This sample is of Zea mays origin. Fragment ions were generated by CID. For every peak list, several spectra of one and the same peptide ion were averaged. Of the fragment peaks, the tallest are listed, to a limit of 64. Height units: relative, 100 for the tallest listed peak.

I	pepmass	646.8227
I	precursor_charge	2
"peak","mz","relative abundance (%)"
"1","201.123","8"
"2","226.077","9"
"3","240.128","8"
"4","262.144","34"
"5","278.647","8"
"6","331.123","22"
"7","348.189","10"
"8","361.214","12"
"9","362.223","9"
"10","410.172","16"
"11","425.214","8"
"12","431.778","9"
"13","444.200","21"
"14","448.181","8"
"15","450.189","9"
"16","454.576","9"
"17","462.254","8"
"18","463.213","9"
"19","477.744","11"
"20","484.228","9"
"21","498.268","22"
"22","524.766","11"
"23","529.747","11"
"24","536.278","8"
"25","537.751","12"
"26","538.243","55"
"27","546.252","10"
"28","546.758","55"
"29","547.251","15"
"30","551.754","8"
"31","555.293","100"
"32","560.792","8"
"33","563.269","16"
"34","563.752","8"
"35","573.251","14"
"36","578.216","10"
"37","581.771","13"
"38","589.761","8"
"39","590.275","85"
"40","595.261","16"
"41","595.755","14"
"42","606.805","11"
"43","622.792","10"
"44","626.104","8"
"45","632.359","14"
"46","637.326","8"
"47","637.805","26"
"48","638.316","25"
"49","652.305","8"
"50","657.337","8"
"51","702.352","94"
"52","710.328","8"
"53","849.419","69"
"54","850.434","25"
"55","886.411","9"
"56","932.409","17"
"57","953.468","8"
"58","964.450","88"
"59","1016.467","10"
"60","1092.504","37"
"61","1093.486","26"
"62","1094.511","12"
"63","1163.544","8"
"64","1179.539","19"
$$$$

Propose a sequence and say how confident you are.
1) LSQDFFGHVSR: 99%

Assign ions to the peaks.
201.123: b2, 262.144: y2, 331.123: internal SQD, 361.214: y3, 425.214: y7 2+, 444.200: b4, 498.268: y4, 537.751: y9-H2O 2+, 538.243: y9-NH3 2+, 546.758: y9 2+, 547.251: y9 2+ isotope, 555.293: y5, 573.251: b5-H2O, 581.771: y10-NH3 2+, 590.275: y10 2+, 637.805: precursor-H2O 2+, 638.316: precursor-H2O 2+ isotope, 702.352: y6, 849.419: y7, 850.434: y7 isotope, 932.409: b8, 964.450: y8, 1092.504: y9, 1179.539: y10

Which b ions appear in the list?
b2, b4 and b8.

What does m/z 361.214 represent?
The annotation at m/z 361.214 is y3, which stands for the last 3 residues (VSR), charge 1+.

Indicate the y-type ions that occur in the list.
y2, y3, y4, y5, y6, y7, y8, y9 and y10.